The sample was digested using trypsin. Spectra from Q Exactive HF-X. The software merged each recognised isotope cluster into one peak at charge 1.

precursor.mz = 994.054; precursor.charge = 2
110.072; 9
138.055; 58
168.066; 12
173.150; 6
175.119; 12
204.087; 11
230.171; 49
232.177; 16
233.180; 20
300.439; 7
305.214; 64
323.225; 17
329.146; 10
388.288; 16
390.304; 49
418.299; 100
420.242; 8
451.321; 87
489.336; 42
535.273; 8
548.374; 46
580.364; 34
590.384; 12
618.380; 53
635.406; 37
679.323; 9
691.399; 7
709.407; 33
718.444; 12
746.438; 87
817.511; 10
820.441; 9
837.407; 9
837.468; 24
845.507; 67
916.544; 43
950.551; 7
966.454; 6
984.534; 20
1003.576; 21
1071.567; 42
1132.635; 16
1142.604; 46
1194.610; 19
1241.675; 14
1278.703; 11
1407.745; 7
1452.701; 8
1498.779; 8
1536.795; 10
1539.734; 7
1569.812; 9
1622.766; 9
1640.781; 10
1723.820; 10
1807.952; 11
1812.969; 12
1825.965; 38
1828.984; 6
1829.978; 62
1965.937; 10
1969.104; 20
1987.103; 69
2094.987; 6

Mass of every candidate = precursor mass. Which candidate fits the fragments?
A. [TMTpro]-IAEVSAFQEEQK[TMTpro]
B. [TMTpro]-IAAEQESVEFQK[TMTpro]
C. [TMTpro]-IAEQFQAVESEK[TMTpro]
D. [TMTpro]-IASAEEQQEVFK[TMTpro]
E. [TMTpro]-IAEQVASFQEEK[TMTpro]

[TMTpro]-IAEQVASFQEEK[TMTpro], listed as E. Matches among the b and y ions: 8 for A, 7 for B, 11 for C, 6 for D and 20 for E.

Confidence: 99%
Assignments:
305.214 intact tag
329.146 internal-AEQ
390.304 a1
418.299 b1
451.321 y1
489.336 b2
580.364 y2
590.384 a3
618.380 b3
691.399 y3-H2O
709.407 y3
718.444 a4
746.438 b4
817.511 a5
820.441 y4-NH3
837.468 y4
845.507 b5
916.544 b6
984.534 y5
1003.576 b7
1071.567 y6
1132.635 b8-H2O
1142.604 y7
1241.675 y8
1278.703 b9
1407.745 b10
1498.779 y10
1536.795 b11
1569.812 y11
1987.103 prec